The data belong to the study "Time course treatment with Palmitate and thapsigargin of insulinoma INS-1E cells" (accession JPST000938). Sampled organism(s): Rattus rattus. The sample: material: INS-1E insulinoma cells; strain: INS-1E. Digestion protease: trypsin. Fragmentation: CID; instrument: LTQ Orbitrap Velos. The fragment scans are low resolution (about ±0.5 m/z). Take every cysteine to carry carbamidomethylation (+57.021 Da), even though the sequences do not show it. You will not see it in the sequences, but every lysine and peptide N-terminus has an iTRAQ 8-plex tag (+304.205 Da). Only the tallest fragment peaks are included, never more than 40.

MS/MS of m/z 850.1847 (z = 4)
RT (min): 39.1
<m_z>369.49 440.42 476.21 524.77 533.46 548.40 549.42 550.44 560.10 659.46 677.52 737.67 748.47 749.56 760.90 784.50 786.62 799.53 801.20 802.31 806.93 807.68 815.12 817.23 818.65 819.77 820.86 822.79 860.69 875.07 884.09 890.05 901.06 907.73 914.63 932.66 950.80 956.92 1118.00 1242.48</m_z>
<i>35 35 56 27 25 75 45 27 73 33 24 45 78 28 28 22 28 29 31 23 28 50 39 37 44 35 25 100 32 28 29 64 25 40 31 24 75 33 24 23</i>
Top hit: KAAAPAPEEEMDECEQALAAEPK (confident, 99%)
Formula: C124[13C]21H237N36[15N]3O49S2
Theoretical neutral mass: 3396.7309 Da
Mass error: -6.2 ppm
Share of listed intensity explained: 37%
Bond coverage: 9 of 22
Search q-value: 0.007
Assigned peaks: y4 (748.47) | y2 (548.40) | b4 (950.80) | b6 2+ (560.10) | b4 2+ (476.21) | b1 (737.67) | b1 2+ (369.49) | b3 2+ (440.42) | y4 isotope (749.56) | b5 2+ (524.77) | y3 (677.52) | y6 (932.66)